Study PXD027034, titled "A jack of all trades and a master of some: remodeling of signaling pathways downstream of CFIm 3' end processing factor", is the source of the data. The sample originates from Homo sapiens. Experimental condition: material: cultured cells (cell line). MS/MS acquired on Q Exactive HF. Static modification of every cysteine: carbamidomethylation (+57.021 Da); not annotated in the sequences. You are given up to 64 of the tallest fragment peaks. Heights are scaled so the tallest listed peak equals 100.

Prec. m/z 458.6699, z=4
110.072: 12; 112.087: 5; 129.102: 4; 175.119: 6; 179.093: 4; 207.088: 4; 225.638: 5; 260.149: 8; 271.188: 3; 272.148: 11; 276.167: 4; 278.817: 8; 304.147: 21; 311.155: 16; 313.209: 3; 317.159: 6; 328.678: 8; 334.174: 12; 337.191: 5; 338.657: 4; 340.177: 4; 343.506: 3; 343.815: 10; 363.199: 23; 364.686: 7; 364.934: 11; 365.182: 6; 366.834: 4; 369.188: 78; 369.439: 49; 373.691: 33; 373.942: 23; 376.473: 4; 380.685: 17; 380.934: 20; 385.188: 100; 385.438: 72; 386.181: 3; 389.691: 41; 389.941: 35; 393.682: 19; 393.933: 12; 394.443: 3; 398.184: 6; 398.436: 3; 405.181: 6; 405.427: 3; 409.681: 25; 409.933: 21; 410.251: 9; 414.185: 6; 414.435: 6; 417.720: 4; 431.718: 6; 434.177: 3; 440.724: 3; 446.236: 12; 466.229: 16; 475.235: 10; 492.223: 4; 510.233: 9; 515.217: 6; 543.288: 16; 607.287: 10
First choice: unidentified
Observed mass: 1830.650 Da